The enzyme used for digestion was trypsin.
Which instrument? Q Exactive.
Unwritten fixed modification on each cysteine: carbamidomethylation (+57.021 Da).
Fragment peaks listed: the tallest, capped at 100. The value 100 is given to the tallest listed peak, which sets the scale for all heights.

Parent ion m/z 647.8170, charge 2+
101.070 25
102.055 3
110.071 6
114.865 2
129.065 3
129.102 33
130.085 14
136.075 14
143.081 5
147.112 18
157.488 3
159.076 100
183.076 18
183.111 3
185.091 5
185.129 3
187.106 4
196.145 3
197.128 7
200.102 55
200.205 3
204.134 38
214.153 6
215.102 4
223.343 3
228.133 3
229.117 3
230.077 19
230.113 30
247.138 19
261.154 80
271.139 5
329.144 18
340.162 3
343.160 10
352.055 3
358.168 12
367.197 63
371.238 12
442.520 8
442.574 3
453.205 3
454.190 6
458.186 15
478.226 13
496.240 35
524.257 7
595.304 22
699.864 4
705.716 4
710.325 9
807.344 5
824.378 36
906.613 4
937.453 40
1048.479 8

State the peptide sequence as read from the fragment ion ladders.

In neutral form, the 2+ precursor at m/z 647.8170 has a mass of 1293.619 Da.

y series, C-terminal residue first, counted from water plus a proton (19.018):
y1 147.112: +128.094 = K
y2 204.134: +57.022 = G
y3 367.197: +163.063 = Y
y4 496.240: +129.043 = E
y5 595.304: +99.064 = V
y6 710.325: +115.021 = D
y7 824.378: +114.053 = N
y8 937.453: +113.075 = L/I
Going from the last y ion to the whole peptide (MH+): 357.17 = an unresolved gap

In the b series, reading runs from the N-terminus and begins at a proton (1.007):
b2 159.076: +158.069 = a gap (could be A + S, or G + T, in either order)
b3 230.113: +71.037 = A
b4 358.168: +128.055 = Q

Sequence with mass gaps: <158.069>AQLNDVEYGK. Any L could be I.

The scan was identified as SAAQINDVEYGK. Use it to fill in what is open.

The gap of 158.069 is SA, calculated 158.069.
Whole peptide: calculated 1293.620 Da, measured 1293.619.

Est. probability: 99%
Peak identities: y1 147.11; y2 204.13; y3 367.20; y4 496.24; y5 595.30; y6 710.33; y7 824.38; y8 937.45; b2 159.08; b3 230.11; b4 358.17; y1-H2O 129.10; y1-NH3 130.09; y2-NH3 187.11; y4-H2O 478.23; y7-NH3 807.34; y9-NH3 1048.48; y9-H2O++ 524.26; b4-H2O 340.16; internal AA 143.08; internal AQ 200.10; internal DV 215.10; internal IN 228.13; internal VE 229.12; internal ND 230.08; internal AAQ 271.14; internal NDV 329.14; internal IND 343.16; internal NDVE 458.19; imm. Q 101.07; imm. E 102.06; imm. Y 136.08